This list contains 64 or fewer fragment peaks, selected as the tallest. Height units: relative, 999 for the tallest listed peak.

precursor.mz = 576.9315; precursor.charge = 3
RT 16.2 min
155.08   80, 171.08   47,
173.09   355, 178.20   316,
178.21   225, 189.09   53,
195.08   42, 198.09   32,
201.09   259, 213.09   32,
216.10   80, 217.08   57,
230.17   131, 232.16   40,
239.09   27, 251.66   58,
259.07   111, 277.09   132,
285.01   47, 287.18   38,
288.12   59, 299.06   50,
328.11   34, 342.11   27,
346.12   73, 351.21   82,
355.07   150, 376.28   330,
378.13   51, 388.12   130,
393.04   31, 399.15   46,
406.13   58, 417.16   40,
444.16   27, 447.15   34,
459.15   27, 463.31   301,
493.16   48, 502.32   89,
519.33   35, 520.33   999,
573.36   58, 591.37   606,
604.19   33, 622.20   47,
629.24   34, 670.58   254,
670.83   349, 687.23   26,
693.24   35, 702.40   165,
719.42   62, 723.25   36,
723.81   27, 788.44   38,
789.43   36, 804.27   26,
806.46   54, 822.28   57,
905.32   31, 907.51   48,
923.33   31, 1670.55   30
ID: AESEEM[Oxidation]ETSQAGSK[TMT6plex]
Assignment confidence: firm
Modifications: oxidation on M6 and a TMT 6/10/11-plex tag on K14
Molecular formula: C65[13C]4H114N17[15N]O31S
Calculated mass: 1727.7723 Da
Error: +0.2 ppm
Bond coverage: 11 of 13
Source protein: Heat shock 70 kDa protein 4 (Hspa4, Q61316)
Fragment annotation:
  376.28 y1
  463.31 y2
  232.16 y2 2+
  520.33 y3
  591.37 y4
  719.42 y5
  806.46 y6
  907.51 y7
  201.09 b2
  288.12 b3
  417.16 b4
  693.24 b6
  822.28 b7
  923.33 b8
  502.32 y3-H2O
  251.66 y3-H2O 2+
  573.36 y4-H2O
  287.18 y4-H2O 2+
  702.40 y5-NH3
  351.21 y5-H2O 2+
  788.44 y6-H2O
  789.43 y6-NH3
  399.15 b4-H2O
  629.24 b6-CH4SO
  804.27 b7-H2O
  905.32 b8-H2O
  173.09 a2
  171.08 internal-TS-H2O
  189.09 internal-TS
  198.09 internal-SQ-H2O
  216.10 internal-SQ
  217.08 internal-ES
  259.07 internal-EM[Oxidation]-H2O
  277.09 internal-EM[Oxidation]
  328.11 internal-ESE-H2O
  346.12 internal-ESE
  378.13 internal-M[Oxidation]ET
  388.12 internal-EEM[Oxidation]-H2O
  406.13 internal-EEM[Oxidation]
  493.16 internal-SEEM[Oxidation]
  230.17 intact tag

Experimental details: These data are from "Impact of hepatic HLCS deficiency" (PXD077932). Material from Mus musculus was analysed. Proteolytic enzyme: trypsin. Note that the data were acquired on Orbitrap Fusion Lumos with HCD fragmentation.